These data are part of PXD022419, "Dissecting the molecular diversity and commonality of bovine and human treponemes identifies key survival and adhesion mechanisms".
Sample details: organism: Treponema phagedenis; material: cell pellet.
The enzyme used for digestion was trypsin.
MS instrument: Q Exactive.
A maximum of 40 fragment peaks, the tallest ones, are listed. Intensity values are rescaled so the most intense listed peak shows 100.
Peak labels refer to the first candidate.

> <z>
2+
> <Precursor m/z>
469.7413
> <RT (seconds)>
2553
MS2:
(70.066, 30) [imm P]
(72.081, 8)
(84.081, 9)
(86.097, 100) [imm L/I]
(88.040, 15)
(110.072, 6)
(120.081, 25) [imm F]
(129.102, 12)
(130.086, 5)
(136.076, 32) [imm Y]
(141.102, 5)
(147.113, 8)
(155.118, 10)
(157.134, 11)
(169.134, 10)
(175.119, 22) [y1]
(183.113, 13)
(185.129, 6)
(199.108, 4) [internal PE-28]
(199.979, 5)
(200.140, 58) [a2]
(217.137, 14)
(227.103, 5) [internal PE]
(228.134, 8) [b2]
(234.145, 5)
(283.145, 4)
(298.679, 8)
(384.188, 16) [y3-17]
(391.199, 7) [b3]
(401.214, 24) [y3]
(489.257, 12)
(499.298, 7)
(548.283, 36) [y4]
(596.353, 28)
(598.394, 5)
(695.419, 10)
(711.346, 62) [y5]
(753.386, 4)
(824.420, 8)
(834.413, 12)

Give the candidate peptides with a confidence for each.
NLYFPER
Probability: 98%

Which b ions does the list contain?
b2 and b3.

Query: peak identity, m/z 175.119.
mz=175.119; ion=y1; description=the last residue (R), charge 1+

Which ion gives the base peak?
At m/z 86.097 the ion is imm L/I, which denotes the immonium ion of leucine or isoleucine.

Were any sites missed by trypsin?
Zero missed sites.